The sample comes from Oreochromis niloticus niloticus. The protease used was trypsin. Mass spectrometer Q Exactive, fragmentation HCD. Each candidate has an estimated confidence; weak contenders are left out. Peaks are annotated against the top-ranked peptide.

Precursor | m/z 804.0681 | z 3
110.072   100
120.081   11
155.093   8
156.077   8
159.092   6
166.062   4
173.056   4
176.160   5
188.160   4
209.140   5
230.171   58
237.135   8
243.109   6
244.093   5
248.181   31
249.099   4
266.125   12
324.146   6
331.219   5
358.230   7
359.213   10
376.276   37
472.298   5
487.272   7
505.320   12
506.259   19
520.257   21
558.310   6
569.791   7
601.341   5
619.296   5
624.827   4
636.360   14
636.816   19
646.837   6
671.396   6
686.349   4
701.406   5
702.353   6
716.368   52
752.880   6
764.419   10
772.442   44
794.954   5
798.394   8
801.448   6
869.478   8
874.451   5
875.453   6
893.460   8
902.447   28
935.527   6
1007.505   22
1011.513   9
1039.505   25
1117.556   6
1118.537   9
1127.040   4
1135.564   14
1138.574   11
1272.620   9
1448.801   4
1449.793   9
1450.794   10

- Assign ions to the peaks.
  376.276	y1
505.320	y2
636.360	y3
764.419	y4
893.460	y5
1007.505	y6
1135.564	y7
1272.620	y8
636.816	y8^2+
686.349	y9^2+
359.213	b1
472.298	b2
601.341	b3
716.368	b4
902.447	b5
1039.505	b6
520.257	b6^2+
1138.574	b7
569.791	b7^2+
702.353	b9^2+
875.453	y5-18
1117.556	y7-18
1118.537	y7-17
331.219	a1
874.451	a5
1011.513	a6
798.394	precursor-17^3+
209.140	internal HV-28
237.135	internal HV
243.109	internal QN
244.093	internal NE
266.125	internal HQ
324.146	internal WH
110.072	immonium H
159.092	immonium W
230.171	whole tag

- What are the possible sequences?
  #1 (tmt)-ELEDWHVHQNEQMEK(tmt) [confident, 99%]

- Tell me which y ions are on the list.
  y1, y2, y3, y4, y5, y6, y7, y8 and y9.

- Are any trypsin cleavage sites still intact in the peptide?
  The peptide contains none.

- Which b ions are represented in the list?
  b1, b2, b3, b4, b5, b6, b7 and b9.

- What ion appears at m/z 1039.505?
  m/z 1039.505 is due to b6, that is, the first 6 residues (ELEDWH), charge 1+.